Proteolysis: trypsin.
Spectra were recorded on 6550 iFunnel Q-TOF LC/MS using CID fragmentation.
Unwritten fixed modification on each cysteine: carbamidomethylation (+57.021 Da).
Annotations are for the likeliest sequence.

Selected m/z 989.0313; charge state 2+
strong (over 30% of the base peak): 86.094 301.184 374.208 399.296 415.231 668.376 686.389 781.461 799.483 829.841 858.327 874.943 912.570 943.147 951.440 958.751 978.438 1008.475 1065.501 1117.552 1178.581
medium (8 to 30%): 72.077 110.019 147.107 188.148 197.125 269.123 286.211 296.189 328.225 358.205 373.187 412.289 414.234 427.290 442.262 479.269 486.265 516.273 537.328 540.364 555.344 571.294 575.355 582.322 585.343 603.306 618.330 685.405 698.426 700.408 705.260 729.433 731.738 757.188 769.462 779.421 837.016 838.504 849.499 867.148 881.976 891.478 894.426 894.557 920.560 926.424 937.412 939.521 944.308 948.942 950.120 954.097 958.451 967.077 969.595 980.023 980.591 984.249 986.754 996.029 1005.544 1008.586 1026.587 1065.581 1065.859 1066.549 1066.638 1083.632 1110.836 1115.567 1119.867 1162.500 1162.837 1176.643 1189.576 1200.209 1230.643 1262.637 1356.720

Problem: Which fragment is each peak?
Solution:
301.184  y3
358.205  y4
415.231  y5
516.273  y6
603.306  y7
894.426  y10
951.440  y11
1008.475  y12
1065.501  y13
1178.581  y14
881.976  y19(2+)
427.290  b4
555.344  b5
686.389  b6
799.483  b7
912.570  b8
969.595  b9
1026.587  b10
1083.632  b11
197.125  b2-H2O
668.376  b6-H2O
781.461  b7-H2O
894.557  b8-H2O
1008.586  b10-H2O
1356.720  b14-H2O
286.211  a3
399.296  a4
980.023  precursor-H2O(2+)
269.123  int GGPG
373.187  int IQM
442.262  int TVIQ
86.094  imm(L/I)

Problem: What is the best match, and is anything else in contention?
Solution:
#1 LTVIQMLLGGGGSFSTGGPGK	0.99

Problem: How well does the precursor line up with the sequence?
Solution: Calculation gives m/z 989.0273, hence an error of +4.0 ppm.